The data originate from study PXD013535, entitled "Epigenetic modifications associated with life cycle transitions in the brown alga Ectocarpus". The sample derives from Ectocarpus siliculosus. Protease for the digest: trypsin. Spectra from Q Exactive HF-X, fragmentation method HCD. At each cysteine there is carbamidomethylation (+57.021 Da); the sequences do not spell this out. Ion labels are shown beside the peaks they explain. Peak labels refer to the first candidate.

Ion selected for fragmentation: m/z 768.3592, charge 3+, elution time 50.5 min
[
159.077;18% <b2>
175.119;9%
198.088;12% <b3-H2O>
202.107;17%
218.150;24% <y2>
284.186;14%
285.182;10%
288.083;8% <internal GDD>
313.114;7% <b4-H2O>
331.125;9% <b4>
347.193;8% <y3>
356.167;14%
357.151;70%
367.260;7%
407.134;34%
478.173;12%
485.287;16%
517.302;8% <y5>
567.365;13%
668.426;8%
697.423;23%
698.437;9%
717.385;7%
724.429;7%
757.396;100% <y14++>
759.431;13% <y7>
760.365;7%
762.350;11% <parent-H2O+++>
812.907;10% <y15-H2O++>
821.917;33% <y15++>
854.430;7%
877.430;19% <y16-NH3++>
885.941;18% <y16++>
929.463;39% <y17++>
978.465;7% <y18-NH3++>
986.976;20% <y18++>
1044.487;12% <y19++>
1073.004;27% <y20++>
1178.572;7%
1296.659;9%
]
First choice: GTGDDSQEPATDRVDIEGIEAK (near certain)
Mass error: -0.1 ppm; Matched intensity: 57%; Backbone bonds with an ion: 11 of 21; From protein: Uncharacterized protein (Esi_0005_0249, D8LNW4); Species: Ectocarpus siliculosus; Neutral mass: 2302.056 Da; Order not shown by the fragments: G1-T2, P9-D15, I16-E17, G18-I19, A21-K22